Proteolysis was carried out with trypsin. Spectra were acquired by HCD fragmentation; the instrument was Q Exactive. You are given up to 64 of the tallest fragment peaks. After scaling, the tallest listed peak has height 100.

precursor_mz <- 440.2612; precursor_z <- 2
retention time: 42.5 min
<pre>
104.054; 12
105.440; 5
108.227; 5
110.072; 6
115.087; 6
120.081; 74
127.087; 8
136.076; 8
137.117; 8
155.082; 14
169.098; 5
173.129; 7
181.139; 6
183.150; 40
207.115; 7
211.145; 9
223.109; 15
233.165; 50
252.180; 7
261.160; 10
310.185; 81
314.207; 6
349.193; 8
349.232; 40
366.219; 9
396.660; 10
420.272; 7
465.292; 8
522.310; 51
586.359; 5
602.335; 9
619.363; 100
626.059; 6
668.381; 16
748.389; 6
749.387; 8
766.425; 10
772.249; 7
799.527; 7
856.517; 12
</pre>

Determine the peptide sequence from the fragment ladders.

For the precursor at m/z 440.2612 in charge state 2+, the neutral mass is 878.508 Da.

y series from the C-terminal end, starting value H2O + H+ (19.018):
y1 181.139: +162.121 = R(+6.02)
y3 366.219: +185.080 = possibly A + N, or G + Q (order not shown)
y4 465.292: +99.073 = V
y5 522.310: +57.018 = G
y6 619.363: +97.053 = P
y7 766.425: +147.062 = F
Going from the last y ion to the whole peptide (MH+): 113.09 = L/I

What the steps support is LFPGV(185.080 Da)R[+6.0201]; they leave the rest open. Read L as L or I.

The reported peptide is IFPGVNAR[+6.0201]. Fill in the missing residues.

NA accounts for the 185.080 gap (calc. 185.080).
Peptide mass: 878.507 Da (calculated).

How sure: very high, 99%
Fragment annotation:
- y1, 181.14
- y3, 366.22
- y4, 465.29
- y5, 522.31
- y6, 619.36
- y6(2+), 310.19
- y7, 766.43
- b2, 261.16
- y3-NH3, 349.19
- y6-NH3, 602.34
- a2, 233.17
- PG-CO internal, 127.09
- PG internal, 155.08
- immonium F, 120.08